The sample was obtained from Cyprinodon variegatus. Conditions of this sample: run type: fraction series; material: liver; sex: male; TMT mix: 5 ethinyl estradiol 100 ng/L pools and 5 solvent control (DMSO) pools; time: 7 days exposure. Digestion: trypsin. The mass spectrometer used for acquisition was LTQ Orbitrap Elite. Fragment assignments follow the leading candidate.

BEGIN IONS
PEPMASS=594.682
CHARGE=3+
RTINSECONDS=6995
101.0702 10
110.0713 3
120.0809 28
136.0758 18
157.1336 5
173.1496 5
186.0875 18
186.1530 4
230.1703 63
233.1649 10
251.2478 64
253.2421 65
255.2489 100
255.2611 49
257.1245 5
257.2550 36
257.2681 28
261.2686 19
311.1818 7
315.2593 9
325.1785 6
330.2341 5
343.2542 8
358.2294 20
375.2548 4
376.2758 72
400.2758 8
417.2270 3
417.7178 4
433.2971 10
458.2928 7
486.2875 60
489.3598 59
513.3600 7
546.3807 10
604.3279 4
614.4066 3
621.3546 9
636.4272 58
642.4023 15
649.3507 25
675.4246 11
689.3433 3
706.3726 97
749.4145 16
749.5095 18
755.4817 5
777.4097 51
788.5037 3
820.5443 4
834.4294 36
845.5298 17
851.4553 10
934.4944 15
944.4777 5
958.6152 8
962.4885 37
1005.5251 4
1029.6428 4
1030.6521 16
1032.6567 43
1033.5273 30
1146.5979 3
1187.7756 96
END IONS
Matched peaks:
b4: 706.37
y1: 376.28
intact tag: 230.17
b2: 486.29
y2: 489.36
y3: 636.43
b5: 777.41
b7: 962.49
b6: 834.43
b8: 1033.53
imm(F): 120.08
b3: 649.35
b1: 358.23
internal-GQ: 186.09
y4: 749.51
imm(Y): 136.08
a5: 749.41
a7: 934.49
imm(Q): 101.07
a3: 621.35
a2: 458.29
a1: 330.23
internal-AGQ: 257.12
b7-H2O: 944.48
a8: 1005.53
y5: 820.54
b4-NH3: 689.34
Shortlist:
1) [TMT6plex]-QQYGAGQALFIK[TMT6plex] - confident, 99%
PTMs: a TMT 6/10/11-plex tag on the N-terminus and a TMT 6/10/11-plex tag on K12; Share of listed intensity explained: 52%; Bonds covered: 11 of 11; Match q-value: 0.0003; Protein: 15-hydroxyprostaglandin dehydrogenase [NAD(+)] (A0A3Q2EKM4); Location: 51-62; Taxon: Cyprinodon variegatus; Neutral mass: 1781.024 Da; Stretches of unproven order: none